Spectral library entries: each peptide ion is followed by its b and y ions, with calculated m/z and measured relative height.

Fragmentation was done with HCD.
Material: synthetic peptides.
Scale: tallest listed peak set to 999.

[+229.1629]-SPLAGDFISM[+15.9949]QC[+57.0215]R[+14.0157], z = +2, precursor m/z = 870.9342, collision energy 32
<pre>
189.135   250 y(1)
317.202   999 b(1)
349.165   30 y(2)
477.224   50 y(3)
527.339   200 b(3)
598.376   220 b(4)
655.398   60 b(5)
711.291   50 y(5)
712.837   90 y(12)^2+
770.425   470 b(6)
917.493   180 b(7)
971.444   130 y(7)
1030.577   200 b(8)
1117.609   70 b(9)
1143.492   70 y(9)
1214.529   50 y(10)
1264.645   30 b(10)
1327.613   20 y(11)
1424.666   170 y(12)
</pre>

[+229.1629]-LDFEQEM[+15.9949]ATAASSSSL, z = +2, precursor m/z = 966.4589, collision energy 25
<pre>
219.134   333 y(2)
306.166   238 y(3)
343.254   95 b(1)
393.198   190 y(4)
458.281   190 b(2)
480.230   476 y(5)
551.267   523 y(6)
622.304   238 y(7)
723.352   143 y(8)
734.392   428 b(4)
862.451   571 b(5)
991.493   666 b(6)
1138.529   428 b(7)
1209.566   809 b(8)
1310.614   666 b(9)
1381.651   809 b(10)
1452.688   999 b(11)
1539.720   238 b(12)
</pre>

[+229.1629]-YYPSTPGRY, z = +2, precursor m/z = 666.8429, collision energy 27
<pre>
182.081   20 y(1)
338.182   10 y(2)
389.198   20 y(7)^2+
393.234   609 b(1)
395.204   20 y(3)
492.257   170 y(4)
556.297   739 b(2)
576.306   549 b(8)^2+
593.304   40 y(5)
653.350   30 b(3)
680.336   70 y(6)
740.382   160 b(4)
777.389   999 y(7)
841.429   609 b(5)
940.452   599 y(8)
995.504   70 b(7)
</pre>

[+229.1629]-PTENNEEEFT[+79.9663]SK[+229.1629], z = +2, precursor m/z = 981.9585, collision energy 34
<pre>
376.276   559 y(1)
428.271   240 b(2)
463.308   999 y(2)
557.313   390 b(3)
671.356   230 b(4)
785.399   240 b(5)
914.442   240 b(6)
1043.484   300 b(7)
1172.527   330 b(8)
1319.595   120 b(9)
</pre>

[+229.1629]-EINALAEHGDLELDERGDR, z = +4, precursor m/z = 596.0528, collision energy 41
<pre>
175.119   430 y(1)
252.138   140 y(4)^2+
290.146   20 y(2)
316.659   999 y(5)^2+
347.167   170 y(3)
359.213   240 b(1)
374.173   20 y(6)^2+
430.715   80 y(7)^2+
471.224   90 y(12)^3+
472.297   200 b(2)
495.236   20 y(8)^2+
551.778   240 y(9)^2+
554.303   20 b(8)^2+
582.814   20 b(9)^2+
586.340   490 b(3)
609.291   40 y(10)^2+
632.311   30 y(5)
637.802   220 y(11)^2+
640.328   110 b(10)^2+
657.377   529 b(4)
696.870   10 b(11)^2+
706.332   80 y(12)^2+
761.391   10 b(12)^2+
770.461   160 b(5)
770.853   20 y(13)^2+
806.372   40 y(14)^2+
841.498   100 b(6)
970.541   70 b(7)
</pre>

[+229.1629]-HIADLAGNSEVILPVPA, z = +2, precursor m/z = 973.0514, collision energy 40
<pre>
187.108   999 y(2)
367.229   290 b(1)
383.229   20 y(4)
480.313   190 b(2)
511.285   190 b(8)^2+
551.350   120 b(3)
554.801   220 b(9)^2+
619.322   90 b(10)^2+
666.377   569 b(4)
779.461   280 b(5)
850.498   300 b(6)
907.520   160 b(7)
924.540   10 y(9)
1021.563   110 b(8)
1237.637   160 b(10)
1336.706   90 b(11)
1449.790   20 b(12)
</pre>

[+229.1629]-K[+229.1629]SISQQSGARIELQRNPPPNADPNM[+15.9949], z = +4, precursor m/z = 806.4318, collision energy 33
<pre>
166.053   200 y(1)
280.096   110 y(2)
294.218   40 b(1)^2+
337.734   40 b(2)^2+
377.149   350 y(3)
394.276   50 b(3)^2+
437.792   30 b(4)^2+
492.176   30 y(4)
501.300   20 b(10)^3+
501.821   30 b(5)^2+
565.850   30 b(6)^2+
582.009   50 b(12)^3+
587.428   20 b(1)
609.366   20 b(7)^2+
637.877   30 b(8)^2+
673.396   30 b(9)^2+
714.423   90 b(15)^3+
752.438   230 b(16)^3+
784.789   30 b(17)^3+
817.140   30 b(18)^3+
871.361   10 y(8)
872.510   20 b(12)^2+
887.505   90 b(20)^3+
911.184   70 b(21)^3+
949.526   999 b(22)^3+
968.414   20 y(9)
981.877   20 b(23)^3+
1019.891   100 b(24)^3+
1128.153   20 b(16)^2+
</pre>

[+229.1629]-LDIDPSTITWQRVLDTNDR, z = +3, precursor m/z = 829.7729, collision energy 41
<pre>
175.119   749 y(1)
290.146   70 y(2)
343.254   230 b(1)
404.189   40 y(3)
458.281   649 b(2)
494.762   10 y(8)^2+
505.237   769 y(4)
571.365   130 b(3)
620.263   80 y(5)
651.831   20 y(10)^2+
686.392   999 b(4)
733.348   80 y(6)
783.445   20 b(5)
828.451   20 b(12)^2+
832.416   90 y(7)
870.477   70 b(6)
901.463   440 y(15)^2+
971.525   110 b(7)
992.041   40 b(15)^2+
1185.656   20 b(9)
</pre>

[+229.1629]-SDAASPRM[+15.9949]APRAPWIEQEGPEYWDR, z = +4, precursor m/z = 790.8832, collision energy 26
<pre>
175.119   999 y(1)
432.229   599 b(2)
639.289   200 y(4)
661.335   400 b(5)
747.042   400 b(18)^3+
841.415   400 b(21)^3+
910.435   400 y(23)^3+
922.405   200 y(7)
996.138   400 b(24)^3+
</pre>

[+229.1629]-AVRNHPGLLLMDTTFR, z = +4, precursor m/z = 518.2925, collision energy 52
<pre>
175.119   430 y(1)
269.831   30 b(5)^3+
278.692   120 b(3)^2+
301.207   120 b(1)
322.187   100 y(2)
335.714   220 b(4)^2+
400.276   80 b(2)
404.243   639 b(5)^2+
423.235   100 y(3)
452.769   200 b(6)^2+
481.280   999 b(7)^2+
537.822   240 b(8)^2+
556.377   50 b(3)
594.364   40 b(9)^2+
639.310   190 y(5)
670.420   110 b(4)
770.350   80 y(6)
807.479   110 b(5)
961.553   10 b(7)
</pre>